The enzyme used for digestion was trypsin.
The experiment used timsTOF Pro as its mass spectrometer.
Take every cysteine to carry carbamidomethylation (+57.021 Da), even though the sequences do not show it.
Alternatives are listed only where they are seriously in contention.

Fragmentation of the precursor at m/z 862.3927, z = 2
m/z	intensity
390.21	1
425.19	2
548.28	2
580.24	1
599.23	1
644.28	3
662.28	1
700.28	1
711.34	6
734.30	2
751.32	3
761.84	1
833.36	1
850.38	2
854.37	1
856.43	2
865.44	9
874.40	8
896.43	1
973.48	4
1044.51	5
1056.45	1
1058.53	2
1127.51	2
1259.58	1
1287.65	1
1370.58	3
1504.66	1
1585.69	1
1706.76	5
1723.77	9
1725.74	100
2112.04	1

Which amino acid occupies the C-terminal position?
Arginine, R.

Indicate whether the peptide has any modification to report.
None.

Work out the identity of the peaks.
y3 +SQR 390.21, y5 +SA 548.28, y6 +Y 711.34, y7 +Y 874.40, y8 +V 973.48, y9 +A 1044.51, y11 +NT 1259.58, b7 751.32, b8 +V 850.38, y13-NH3 1504.66, b6-H2O 662.28, b7-NH3 734.30, b8-NH3 833.36

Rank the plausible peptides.
TTDFNTAVYYSASQR 0.99

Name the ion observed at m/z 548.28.
At m/z 548.28 the ion is y5, which denotes the last 5 residues (SASQR), charge 1+.